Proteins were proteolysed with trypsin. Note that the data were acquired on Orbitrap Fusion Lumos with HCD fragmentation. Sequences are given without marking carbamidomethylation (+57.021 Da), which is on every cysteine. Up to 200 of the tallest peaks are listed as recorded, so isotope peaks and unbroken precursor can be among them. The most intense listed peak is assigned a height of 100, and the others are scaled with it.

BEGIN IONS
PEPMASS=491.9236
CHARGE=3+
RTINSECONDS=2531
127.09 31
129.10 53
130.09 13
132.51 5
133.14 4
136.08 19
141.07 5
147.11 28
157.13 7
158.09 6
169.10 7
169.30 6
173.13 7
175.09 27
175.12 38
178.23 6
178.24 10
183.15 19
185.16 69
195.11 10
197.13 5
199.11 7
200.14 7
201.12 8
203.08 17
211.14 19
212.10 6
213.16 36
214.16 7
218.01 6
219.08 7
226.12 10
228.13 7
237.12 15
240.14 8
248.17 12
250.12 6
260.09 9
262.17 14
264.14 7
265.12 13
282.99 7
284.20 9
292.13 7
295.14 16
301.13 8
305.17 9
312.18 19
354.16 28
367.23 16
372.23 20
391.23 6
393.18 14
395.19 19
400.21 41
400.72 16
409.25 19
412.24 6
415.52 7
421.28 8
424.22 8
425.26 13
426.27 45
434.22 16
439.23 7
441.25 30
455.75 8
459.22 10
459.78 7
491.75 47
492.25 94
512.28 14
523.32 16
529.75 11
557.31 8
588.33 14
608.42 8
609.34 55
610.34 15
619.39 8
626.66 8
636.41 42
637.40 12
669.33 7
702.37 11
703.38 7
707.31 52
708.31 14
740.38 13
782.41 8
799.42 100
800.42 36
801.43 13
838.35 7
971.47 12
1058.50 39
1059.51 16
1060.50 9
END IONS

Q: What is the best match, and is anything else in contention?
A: SKPIPIMPAS[Phospho]PQK
Probability correct: 99%

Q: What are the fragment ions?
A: 129.10 [y1-H2O], 130.09 [y1-NH3], 147.11 [y1], 199.11 [b2-NH3], 262.17 [b5^2+], 305.17 [y6-H3PO4^2+], 354.16 [y6^2+], 372.23 [y3], 409.25 [b4-NH3], 421.28 [internal-PIPI], 426.27 [b4], 441.25 [y4-H3PO4], 512.28 [y5-H3PO4], 523.32 [b5], 608.42 [a6], 609.34 [y6-H3PO4], 610.34 [y6-H3PO4 13C], 619.39 [b6-NH3], 636.41 [b6], 707.31 [y6], 708.31 [y6 13C], 740.38 [y7-H3PO4], 838.35 [y7]
Apparently also in the isolation window: VLAMSGDPNYLHR, charge 3, m/z 491.58; its peaks: 175.12 [y1], 213.16 [b2], 284.20 [b3], 312.18 [y2], 425.26 [y3], 588.33 [y4], 702.37 [y5], 799.42 [y6], 971.47 [y8], 1058.50 [y9]